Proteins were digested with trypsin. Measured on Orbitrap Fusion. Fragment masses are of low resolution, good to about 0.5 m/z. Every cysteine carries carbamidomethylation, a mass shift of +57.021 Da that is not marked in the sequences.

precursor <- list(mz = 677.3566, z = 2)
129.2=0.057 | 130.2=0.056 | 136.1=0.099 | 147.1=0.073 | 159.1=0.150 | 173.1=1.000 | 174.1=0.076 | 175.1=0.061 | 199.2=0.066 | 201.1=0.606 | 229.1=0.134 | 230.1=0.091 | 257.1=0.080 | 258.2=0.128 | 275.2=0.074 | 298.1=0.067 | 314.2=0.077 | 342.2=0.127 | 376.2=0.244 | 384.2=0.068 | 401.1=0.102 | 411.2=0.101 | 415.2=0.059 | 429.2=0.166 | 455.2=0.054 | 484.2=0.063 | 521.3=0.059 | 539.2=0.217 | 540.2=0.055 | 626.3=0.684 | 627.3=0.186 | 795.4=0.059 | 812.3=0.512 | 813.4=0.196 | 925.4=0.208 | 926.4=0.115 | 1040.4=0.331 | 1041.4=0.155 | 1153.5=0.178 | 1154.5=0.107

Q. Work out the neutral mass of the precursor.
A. Applying (m/z − 1.00728) × 2 yields 1352.699 Da.

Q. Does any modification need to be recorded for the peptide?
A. No, none.

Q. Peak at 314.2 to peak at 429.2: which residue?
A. The difference is 115.0, which corresponds to aspartate (D), residue mass 115.0.

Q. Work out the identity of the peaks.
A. y1+ +K = 147.1, y2+ +Q = 275.2, y3+ +T = 376.2, y4+ +Y = 539.2, y5+ +S = 626.3, y6+ +W = 812.3, y7+ +L = 925.4, y8+ +D = 1040.4, y9+ +L = 1153.5, b2+ +SL = 201.1, b3+ +L = 314.2, b4+ +D = 429.2, y1-H2O+ = 129.2, y2-H2O+ = 257.1, y2-NH3+ = 258.2, y4-H2O+ = 521.3, y6-NH3+ = 795.4, b4-H2O+ = 411.2, a2+ = 173.1, a4+ = 401.1, immonium Y = 136.1, immonium W = 159.1, y4+ iso1 = 540.2, y5+ iso1 = 627.3, y6+ iso1 = 813.4, y7+ iso1 = 926.4, y8+ iso1 = 1041.4, y9+ iso1 = 1154.5

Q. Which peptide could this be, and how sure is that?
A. SLLDLWSYTQK, high, 99%